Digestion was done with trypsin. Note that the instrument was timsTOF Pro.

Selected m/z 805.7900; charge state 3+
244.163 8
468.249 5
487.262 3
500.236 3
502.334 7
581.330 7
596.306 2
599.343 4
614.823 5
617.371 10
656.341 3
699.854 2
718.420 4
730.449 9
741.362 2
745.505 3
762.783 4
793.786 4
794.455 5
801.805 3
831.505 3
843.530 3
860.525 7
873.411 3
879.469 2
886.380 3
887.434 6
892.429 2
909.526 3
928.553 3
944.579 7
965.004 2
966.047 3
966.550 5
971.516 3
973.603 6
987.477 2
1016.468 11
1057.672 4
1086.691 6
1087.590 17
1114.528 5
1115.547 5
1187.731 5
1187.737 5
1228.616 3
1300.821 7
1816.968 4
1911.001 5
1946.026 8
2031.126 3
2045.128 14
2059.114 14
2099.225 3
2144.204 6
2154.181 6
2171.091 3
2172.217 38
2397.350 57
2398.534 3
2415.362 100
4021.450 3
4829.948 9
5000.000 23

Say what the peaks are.
244.163 y2 | 468.249 b4-H2O | 581.330 b5-H2O | 599.343 b5 | 614.823 b10++ | 656.341 b11-H2O++ | 741.362 b6-H2O | 745.505 y6 | 860.525 y7 | 887.434 b7 | 965.004 b16-NH3++ | 973.603 y8 | 1016.468 b8 | 1086.691 y9 | 1115.547 b9 | 1187.737 y10 | 1228.616 b10 | 1300.821 y11 | 1946.026 b16 | 2031.126 a17 | 2045.128 y17 | 2059.114 b17 | 2144.204 a18 | 2154.181 b18-H2O | 2172.217 b18 | 2415.362 prec

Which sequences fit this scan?
ELKDIC[Carbamidomethyl]QEVLTLLDKFLIPK (99%)